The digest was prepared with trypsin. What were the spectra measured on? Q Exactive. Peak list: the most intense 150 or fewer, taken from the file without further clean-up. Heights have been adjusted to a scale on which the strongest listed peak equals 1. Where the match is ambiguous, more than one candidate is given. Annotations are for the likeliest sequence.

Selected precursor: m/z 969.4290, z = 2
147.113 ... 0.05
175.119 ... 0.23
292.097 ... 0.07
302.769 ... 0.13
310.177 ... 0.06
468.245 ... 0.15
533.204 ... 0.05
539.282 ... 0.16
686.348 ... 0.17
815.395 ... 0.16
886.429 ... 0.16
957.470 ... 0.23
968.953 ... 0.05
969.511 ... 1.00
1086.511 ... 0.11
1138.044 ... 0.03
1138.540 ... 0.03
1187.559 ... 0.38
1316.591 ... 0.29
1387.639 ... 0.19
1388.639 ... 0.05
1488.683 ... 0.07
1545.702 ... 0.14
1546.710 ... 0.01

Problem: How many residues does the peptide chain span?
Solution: Number of residues: 19.

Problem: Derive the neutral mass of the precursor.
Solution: (m/z − 1.00728) × 2 = 1936.843 Da.

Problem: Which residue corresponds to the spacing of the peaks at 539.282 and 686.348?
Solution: Delta = 147.066; match: phenylalanine (F) (residue mass 147.068).

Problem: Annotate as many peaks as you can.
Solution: 147.113: y1; 292.097: b3; 310.177: y2; 468.245: y4; 533.204: b6-H2O; 539.282: y5; 686.348: y6; 815.395: y7; 886.429: y8; 957.470: y9; 1086.511: y10; 1187.559: y11; 1316.591: y12; 1387.639: y13; 1388.639: y13 13C; 1488.683: y14; 1545.702: y15; 1546.710: y15 13C

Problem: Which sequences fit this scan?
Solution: SGM(ox)TGTAETEAAEFAGTYK - 0.99

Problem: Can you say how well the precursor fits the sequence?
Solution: We calculate m/z 969.4253, so the error is +3.8 ppm.

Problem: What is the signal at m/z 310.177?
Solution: The peak at m/z 310.177 is the ion y2, which here means the last 2 residues (YK), charge 1+.

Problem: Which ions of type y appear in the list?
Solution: y1, y2, y4, y5, y6, y7, y8, y9, y10, y11, y12, y13, y14 and y15.

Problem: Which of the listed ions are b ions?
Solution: b3.